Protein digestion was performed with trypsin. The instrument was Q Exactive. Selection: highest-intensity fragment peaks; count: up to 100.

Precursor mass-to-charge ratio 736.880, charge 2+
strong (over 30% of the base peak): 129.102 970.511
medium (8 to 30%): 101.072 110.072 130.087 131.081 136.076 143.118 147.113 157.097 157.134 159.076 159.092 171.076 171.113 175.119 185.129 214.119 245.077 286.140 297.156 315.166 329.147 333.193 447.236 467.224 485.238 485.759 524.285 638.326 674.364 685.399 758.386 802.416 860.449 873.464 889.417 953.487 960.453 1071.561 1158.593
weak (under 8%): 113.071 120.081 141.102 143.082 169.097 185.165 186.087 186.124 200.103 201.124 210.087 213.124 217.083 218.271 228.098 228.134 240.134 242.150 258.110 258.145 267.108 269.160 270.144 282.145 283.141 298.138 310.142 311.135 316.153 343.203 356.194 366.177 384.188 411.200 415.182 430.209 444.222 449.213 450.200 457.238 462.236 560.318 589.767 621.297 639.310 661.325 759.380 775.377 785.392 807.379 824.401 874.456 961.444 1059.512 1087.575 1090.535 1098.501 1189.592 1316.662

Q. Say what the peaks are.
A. 101.07 is imm Q; 129.10 is a_2+; 130.09 is y_1-NH3+; 131.08 is internal GT-CO; 141.10 is internal PA-CO; 147.11 is y_1+; 157.10 is b_2+; 159.08 is internal GT; 159.09 is imm W; 169.10 is internal PA; 186.12 is a_3+; 200.10 is internal AQ; 214.12 is b_3+; 228.13 is internal NL; 240.13 is internal VGT-H2O; 258.15 is internal VGT; 270.14 is internal TPA; 286.14 is internal STP; 297.16 is b_4-H2O+; 315.17 is b_4+; 333.19 is y_2+; 356.19 is internal QNL; 384.19 is b_5-H2O+; 411.20 is internal PAQN; 430.21 is y_3-NH3+; 447.24 is y_3+; 485.24 is b_6-H2O+; 485.76 is y_8++; 524.29 is internal PAQNL; 560.32 is y_4+; 638.33 is internal PAQNLN; 674.36 is y_5+; 785.39 is y_6-NH3+; 802.42 is y_6+; 873.46 is y_7+; 953.49 is y_8-NH3+; 970.51 is y_8+; 1071.56 is y_9+; 1158.59 is y_10+; 1316.66 is y_12+

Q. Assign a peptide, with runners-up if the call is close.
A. GVGTSTPAQNLNWK
Est. probability: 99%

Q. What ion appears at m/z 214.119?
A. m/z: 214.119 | Ion: b_3+ | Description: the first 3 residues (GVG), charge 1+

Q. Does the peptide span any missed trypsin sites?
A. The peptide contains none.